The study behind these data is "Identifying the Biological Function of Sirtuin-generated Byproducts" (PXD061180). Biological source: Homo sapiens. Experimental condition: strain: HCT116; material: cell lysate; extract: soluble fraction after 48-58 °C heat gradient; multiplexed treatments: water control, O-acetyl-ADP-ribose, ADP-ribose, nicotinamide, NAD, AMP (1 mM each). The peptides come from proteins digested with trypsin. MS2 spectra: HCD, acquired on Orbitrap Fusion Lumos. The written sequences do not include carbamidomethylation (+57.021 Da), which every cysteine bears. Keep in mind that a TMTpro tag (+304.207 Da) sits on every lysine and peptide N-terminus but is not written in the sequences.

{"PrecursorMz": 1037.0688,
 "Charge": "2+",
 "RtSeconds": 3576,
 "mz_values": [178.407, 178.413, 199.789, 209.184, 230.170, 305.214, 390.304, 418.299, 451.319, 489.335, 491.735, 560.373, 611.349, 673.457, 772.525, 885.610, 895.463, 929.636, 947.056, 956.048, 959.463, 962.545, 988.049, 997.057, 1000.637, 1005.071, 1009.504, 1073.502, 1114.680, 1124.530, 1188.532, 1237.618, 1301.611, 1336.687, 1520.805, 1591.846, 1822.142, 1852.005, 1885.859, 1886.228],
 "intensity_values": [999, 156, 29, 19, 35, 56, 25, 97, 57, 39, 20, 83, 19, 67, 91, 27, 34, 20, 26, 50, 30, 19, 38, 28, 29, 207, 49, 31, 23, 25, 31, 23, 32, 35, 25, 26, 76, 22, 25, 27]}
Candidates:
* IAALVIDNGSGM[Oxidation]CK: almost certain
Mods: oxidation on M12; Molecular formula: C76[13C]14H155N19[15N]4O27S2; Monoisotopic mass: 2072.1255 Da; Mass error: -1.2 ppm; Bonds covered: 10 of 13; Protein: Actin, cytoplasmic 2 (ACTG1, P63261); Protein positions: 5-18; Precursor neutral mass: 2072.123 Da
Explained peaks: 305.21 is intact tag, 390.30 is a1, 418.30 is b1, 451.32 is y1, 489.34 is b2, 560.37 is b3, 611.35 is y2, 673.46 is b4, 772.53 is b5, 885.61 is b6, 895.46 is y6-CH4SO, 959.46 is y6, 1000.64 is b7, 1005.07 is prec-CH4SO(2+), 1009.50 is y7-CH4SO, 1073.50 is y7, 1114.68 is b8, 1124.53 is y8-CH4SO, 1188.53 is y8, 1237.62 is y9-CH4SO, 1301.61 is y9, 1336.69 is y10-CH4SO, 1520.81 is y12-CH4SO, 1591.85 is y13-CH4SO